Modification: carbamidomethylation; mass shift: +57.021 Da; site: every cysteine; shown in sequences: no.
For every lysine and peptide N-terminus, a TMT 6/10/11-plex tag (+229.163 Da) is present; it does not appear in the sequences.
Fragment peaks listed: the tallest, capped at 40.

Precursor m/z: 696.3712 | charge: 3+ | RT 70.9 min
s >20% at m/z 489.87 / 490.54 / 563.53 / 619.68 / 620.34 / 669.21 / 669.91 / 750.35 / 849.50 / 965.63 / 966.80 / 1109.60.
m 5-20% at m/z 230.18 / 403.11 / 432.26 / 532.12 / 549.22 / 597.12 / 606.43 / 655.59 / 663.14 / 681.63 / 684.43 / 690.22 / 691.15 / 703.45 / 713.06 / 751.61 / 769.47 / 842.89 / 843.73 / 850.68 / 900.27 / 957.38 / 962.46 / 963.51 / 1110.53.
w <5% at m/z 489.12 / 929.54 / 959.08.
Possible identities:
- KFEDFLVSMENNR [99%]
PTMs: only the fixed ones; Chemical formula: C87[13C]8H149N21[15N]2O27S; Calculated mass: 2086.0923 Da; Precursor mass error: -0.3 ppm; Share of listed intensity explained: 60%; Bonds covered: 10 of 12; Measured neutral mass: 2086.092 Da; Order taken from the database: K1-E3
Annotation: {"489.87": "b_4^2", "619.68": "b_6^2", "750.35": "y_6", "563.53": "b_5^2", "1109.60": "y_9", "849.50": "y_7", "669.21": "b_7^2 or y_11-NH3^2", "713.06": "b_8^2", "957.38": "b_12^2", "1110.53": "y_9 iso1", "403.11": "y_3", "850.68": "y_7 iso1", "663.14": "y_5", "532.12": "y_4", "432.26": "b_3^2", "842.89": "b_10^2", "769.47": "b_9-H2O^2", "900.27": "b_11^2", "962.46": "y_8"}

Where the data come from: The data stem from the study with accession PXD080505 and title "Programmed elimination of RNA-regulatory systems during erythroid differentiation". Organisms in this study: Homo sapiens and Mus musculus. Conditions of this sample: material: sorted blood reticulocytes; method: TMT multiplexed, SPS-MS3 with FAIMS; fraction: BPRP fraction 01. Protease for the digest: trypsin. Tandem mass spectra were obtained by CID. Fragments were measured at unit resolution, so match them within 0.5 m/z.